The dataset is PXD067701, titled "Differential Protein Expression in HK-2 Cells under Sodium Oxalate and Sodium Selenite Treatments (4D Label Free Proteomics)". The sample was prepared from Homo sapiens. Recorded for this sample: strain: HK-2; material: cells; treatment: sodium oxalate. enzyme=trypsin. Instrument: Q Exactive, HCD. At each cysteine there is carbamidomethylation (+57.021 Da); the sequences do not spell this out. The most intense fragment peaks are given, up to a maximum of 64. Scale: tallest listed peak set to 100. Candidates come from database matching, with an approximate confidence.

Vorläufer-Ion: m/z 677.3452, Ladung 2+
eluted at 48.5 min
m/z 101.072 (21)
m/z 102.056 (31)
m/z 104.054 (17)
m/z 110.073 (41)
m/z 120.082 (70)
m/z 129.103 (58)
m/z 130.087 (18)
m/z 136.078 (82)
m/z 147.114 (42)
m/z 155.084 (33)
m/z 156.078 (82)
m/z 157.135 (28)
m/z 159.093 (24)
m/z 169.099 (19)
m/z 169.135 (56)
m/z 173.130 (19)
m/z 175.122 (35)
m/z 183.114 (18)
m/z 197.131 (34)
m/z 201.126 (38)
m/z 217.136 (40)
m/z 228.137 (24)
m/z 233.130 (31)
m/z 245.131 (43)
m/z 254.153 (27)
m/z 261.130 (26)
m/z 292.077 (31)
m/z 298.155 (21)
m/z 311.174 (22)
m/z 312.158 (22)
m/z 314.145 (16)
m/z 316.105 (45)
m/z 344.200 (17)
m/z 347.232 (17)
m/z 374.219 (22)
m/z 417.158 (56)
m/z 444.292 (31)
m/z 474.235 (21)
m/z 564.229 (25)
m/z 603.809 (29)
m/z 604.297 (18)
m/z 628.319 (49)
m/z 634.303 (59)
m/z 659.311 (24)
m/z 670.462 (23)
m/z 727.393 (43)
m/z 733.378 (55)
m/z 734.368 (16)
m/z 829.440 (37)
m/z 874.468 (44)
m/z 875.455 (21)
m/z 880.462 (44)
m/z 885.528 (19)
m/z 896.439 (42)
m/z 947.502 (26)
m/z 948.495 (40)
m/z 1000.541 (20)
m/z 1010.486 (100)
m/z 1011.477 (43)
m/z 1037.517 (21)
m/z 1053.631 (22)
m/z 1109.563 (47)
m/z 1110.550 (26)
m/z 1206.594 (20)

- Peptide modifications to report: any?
  No modifications to list.

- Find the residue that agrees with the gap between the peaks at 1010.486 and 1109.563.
  They sit 99.077 apart, and that matches valine (V) (residue mass 99.068).

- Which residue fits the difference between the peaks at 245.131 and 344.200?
  Gap: 99.069 | Match: valine (V) | Residue mass: 99.068

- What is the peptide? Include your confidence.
  FPVNYVGECIR, 0.99

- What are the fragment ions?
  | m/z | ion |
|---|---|
| 102.06 | immonium E |
| 120.08 | immonium F |
| 136.08 | immonium Y |
| 175.12 | y1 |
| 217.14 | a2 |
| 245.13 | b2 |
| 311.17 | internal-PVN |
| 344.20 | b3 |
| 603.81 | y10^2 |
| 634.30 | y5 |
| 733.38 | y6 |
| 896.44 | y7 |
| 1010.49 | y8 |
| 1109.56 | y9 |
| 1206.59 | y10 |

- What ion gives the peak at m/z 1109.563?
  m/z 1109.563 is y9: the last 9 residues (VNYVGECIR), charge 1+.